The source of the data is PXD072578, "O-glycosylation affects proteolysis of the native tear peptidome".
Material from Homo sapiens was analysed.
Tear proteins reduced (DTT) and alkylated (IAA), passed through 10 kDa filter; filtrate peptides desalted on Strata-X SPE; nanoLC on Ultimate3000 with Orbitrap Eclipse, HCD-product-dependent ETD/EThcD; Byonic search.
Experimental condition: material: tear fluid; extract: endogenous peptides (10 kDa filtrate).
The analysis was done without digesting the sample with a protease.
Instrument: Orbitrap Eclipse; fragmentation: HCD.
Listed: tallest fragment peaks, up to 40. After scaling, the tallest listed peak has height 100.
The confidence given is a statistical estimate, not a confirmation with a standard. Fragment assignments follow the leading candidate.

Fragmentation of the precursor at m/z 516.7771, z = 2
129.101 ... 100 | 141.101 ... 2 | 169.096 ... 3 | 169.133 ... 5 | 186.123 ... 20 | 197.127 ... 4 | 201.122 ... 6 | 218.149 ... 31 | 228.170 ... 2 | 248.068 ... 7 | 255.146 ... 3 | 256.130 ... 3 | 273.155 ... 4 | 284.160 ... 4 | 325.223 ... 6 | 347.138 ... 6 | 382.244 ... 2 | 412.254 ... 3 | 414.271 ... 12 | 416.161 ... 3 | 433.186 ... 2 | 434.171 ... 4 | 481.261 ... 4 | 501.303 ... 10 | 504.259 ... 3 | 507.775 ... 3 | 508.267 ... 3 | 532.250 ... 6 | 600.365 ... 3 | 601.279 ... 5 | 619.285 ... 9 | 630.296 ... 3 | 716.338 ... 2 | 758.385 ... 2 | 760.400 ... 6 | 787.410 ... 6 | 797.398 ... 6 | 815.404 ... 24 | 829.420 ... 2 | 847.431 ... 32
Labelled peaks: {"b2-NH3": 169.10, "int(PV-CO)": 169.13, "b2": 186.12, "int(PV)": 197.13, "y2-NH3": 201.12, "y2": 218.15, "int(VK)": 228.17, "int(SC(cam))": 248.07, "b3-H2O": 255.15, "b3-NH3": 256.13, "b3": 273.16, "int(VSP)": 284.16, "int(PVK)": 325.22, "int(SC(cam)V)": 347.14, "int(SPVK)": 412.25, "y4": 414.27, "b4-NH3": 416.16, "b4": 433.19, "int(SC(cam)VS)": 434.17, "y5": 501.30, "a5": 504.26, "parent-H2O^2": 507.78, "parent-NH3^2": 508.27, "b5": 532.25, "y6": 600.37, "b6-H2O": 601.28, "b6": 619.29, "b7": 716.34, "y7": 760.40, "a8": 787.41, "b8-H2O": 797.40, "b8": 815.40, "y8-H2O": 829.42, "y8": 847.43}
Possible peptides:
* GKSC(cam)VSPVKA (0.99)
Formula: C43H77N13O14S
Precursor error: -3.6 ppm
Matched intensity: 69%
Bonds covered: 7 of 9
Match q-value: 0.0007
Source protein: Antileukoproteinase (SLPI, P03973)
Protein positions: 123-132
Protein's organism: Homo sapiens
Neutral mass: 1031.540 Da